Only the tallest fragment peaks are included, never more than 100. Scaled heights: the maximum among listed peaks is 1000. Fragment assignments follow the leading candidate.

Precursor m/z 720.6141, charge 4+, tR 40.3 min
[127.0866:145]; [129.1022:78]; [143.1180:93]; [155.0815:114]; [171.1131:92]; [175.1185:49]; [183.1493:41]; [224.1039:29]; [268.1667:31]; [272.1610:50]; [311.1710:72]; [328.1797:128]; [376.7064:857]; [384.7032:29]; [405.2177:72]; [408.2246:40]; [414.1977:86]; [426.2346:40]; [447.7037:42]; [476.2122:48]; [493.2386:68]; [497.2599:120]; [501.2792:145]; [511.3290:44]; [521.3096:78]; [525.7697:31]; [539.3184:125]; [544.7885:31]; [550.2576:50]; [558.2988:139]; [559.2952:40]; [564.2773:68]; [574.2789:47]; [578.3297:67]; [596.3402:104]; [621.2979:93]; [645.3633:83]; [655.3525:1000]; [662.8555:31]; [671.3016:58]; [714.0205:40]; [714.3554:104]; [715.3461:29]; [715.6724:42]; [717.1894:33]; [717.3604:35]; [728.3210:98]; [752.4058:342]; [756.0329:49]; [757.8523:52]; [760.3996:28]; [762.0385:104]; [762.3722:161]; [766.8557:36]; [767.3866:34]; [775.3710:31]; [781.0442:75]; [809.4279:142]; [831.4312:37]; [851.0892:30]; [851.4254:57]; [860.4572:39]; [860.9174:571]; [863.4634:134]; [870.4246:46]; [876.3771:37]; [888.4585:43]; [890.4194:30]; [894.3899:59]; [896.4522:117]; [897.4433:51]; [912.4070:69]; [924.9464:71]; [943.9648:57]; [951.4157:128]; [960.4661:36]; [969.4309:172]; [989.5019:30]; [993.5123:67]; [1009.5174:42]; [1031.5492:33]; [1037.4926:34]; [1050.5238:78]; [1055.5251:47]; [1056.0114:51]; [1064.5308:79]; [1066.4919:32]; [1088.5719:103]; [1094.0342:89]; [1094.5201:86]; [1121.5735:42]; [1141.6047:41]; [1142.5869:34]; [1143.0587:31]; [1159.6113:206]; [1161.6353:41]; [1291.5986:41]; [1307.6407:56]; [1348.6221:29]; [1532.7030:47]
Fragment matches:
175.1185: y_1 +R
501.2792: y_5
558.2988: y_6 +G
655.3525: y_7 +P
328.1797: y_7++
752.4058: y_8 +P
376.7064: y_8++
809.4279: y_9 +G
405.2177: y_9++
896.4522: y_10 +S
993.5123: y_11 +P
497.2599: y_11++
1050.5238: y_12 +G
525.7697: y_12++
1121.5735: y_13 +A
1307.6407: y_15 +GE
860.9174: y_19++
574.2789: y_19+++
924.9464: y_21++ +GA
960.4661: y_22++ +A
1037.4926: y_24++ +GP
1094.0342: y_25++ +P[Oxidation]
762.0385: y_26+++ +P
781.0442: y_27+++ +G
851.0892: y_29+++ +PI
171.1131: b_2 +GL
272.1610: b_3 +T
426.2346: b_5 +GP
539.3184: b_6 +I
596.3402: b_7 +G
863.4634: b_10 +PP[Oxidation]G
1031.5492: b_12 +PA
1088.5719: b_13 +G
1159.6113: b_14 +A
943.9648: b_22++
311.1710: b_4-H2O
408.2246: b_5-H2O
521.3096: b_6-H2O
578.3297: b_7-H2O
1141.6047: b_14-H2O
1056.0114: b_25-NH3++
143.1180: a_2
127.0866: internal GP-CO
155.0815: internal GP
268.1667: internal GPI
414.1977: internal P[Oxidation]GDK
493.2386: internal PP[Oxidation]GPAG
762.3722: y_26+++ M+1
851.4254: y_29+++ M+1
Match: GLTGPIGPP[Oxidation]GPAGAP[Oxidation]GDKGEAGPSGPPGPTGAR (confidence 70%)

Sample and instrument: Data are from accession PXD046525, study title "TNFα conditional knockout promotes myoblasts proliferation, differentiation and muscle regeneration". Sample from Mus musculus. Recorded for this sample: material: primary myoblasts; genotype: floxed control (Tnf flox); time: 2 days differentiation; extract: nuclear protein fraction. Peptides were produced with trypsin as the protease. The instrument in this experiment was Orbitrap Exploris 480; ions were fragmented by HCD.